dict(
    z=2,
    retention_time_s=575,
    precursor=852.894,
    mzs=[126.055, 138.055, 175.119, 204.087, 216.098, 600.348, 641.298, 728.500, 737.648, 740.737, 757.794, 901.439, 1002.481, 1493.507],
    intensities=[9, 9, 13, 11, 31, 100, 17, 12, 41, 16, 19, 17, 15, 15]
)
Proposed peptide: TNNSTANTGEDPSLQR (90%)
Modifications: none
Calculated monoisotopic mass: 1703.7711 Da
Protein: BAR/IMD domain-containing adapter protein 2-like 1 (Baiap2l1, Q9DBJ3)
Order taken from the database: T1-N2, N3-N7, G9-D11, P12-Q15
Fragment matches: 175.119 (y1), 216.098 (b2), 600.348 (y5), 901.439 (y8), 1002.481 (y9)

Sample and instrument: Origin (species): Mus musculus. The sample: strain: GAN-KP gastric cancer cells; material: extracellular vesicles from conditioned medium. Digestion protease: trypsin. The mass spectrometer was Q Exactive.